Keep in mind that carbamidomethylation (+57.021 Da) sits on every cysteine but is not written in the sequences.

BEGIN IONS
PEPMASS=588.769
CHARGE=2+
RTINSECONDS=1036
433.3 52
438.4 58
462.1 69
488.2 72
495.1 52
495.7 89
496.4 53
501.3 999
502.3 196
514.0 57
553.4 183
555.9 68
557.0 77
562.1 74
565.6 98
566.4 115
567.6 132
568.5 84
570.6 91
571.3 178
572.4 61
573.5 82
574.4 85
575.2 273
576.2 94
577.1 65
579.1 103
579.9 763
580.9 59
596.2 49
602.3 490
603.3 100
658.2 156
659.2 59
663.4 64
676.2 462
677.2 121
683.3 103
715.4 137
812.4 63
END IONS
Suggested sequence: GEDCLTPQTR
Reliability: high, 99%
Mods: only the fixed ones
Formula: C46H77N15O19S
Explained intensity: 65%
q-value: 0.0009
Species: Rattus norvegicus
Ion assignments: 501.3 -> y(4), 579.9 -> precursor-H2O^2+, 602.3 -> y(5), 676.2 -> b(6), 575.2 -> b(5), 502.3 -> y(4) 13C, 658.2 -> b(6)-H2O, 715.4 -> y(6), 677.2 -> b(6) 13C, 603.3 -> y(5) 13C, 576.2 -> b(5) 13C, 495.7 -> y(8)^2+, 462.1 -> b(4), 659.2 -> b(6)-H2O 13C

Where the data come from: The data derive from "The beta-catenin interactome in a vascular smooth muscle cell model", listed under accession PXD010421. The sample was taken from Rattus norvegicus. Experimental condition: strain: A10 (ATCC CRL-1476); material: aortic vascular smooth muscle cells; medium: high glucose DMEM with 10% fetal bovine serum; treatment: rabbit serum control pull-down; extract: immunoprecipitate eluate. The digesting enzyme was trypsin. Precursors were fragmented using CID; instrument: LTQ Orbitrap Elite. Fragment tolerance: 0.5 m/z.